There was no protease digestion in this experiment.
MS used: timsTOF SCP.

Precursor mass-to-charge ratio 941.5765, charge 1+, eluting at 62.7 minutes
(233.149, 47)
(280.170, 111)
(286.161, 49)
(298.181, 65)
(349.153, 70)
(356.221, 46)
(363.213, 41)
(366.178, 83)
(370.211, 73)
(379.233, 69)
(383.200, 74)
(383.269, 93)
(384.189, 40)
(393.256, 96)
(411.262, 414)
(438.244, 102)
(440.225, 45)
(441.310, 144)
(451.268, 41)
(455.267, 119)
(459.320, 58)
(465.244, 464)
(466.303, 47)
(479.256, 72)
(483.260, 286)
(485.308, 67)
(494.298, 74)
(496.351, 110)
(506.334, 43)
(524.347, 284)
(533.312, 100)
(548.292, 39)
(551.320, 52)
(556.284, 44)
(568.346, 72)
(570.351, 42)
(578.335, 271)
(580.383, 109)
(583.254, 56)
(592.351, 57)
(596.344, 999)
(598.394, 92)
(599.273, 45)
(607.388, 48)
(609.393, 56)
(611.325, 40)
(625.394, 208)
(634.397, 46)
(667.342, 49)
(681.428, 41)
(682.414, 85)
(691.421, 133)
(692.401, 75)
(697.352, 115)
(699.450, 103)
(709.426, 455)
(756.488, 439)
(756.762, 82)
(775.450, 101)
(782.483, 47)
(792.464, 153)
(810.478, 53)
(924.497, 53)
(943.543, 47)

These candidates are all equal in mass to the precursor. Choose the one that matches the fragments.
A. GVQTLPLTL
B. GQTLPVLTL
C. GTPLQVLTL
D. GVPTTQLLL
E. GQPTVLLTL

Answer E: GQPTVLLTL.

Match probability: 0.99
Identified fragments: y2 at 233.15, int. PTV-H2O at 280.17, int. PTV at 298.18, b4-H2O at 366.18, b4 at 384.19, int. PTVL at 411.26, y4-H2O at 441.31, a5 at 455.27, y4 at 459.32, b5-H2O at 465.24, b5 at 483.26, int. PTVLL at 524.35, a6 at 568.35, b6-H2O at 578.34, b6 at 596.34, int. PTVLLT at 625.39, a7 at 681.43, b7-H2O at 691.42, b7-NH3 at 692.40, b7 at 709.43, y7 at 756.49, a8 at 782.48, b8-H2O at 792.46, b8 at 810.48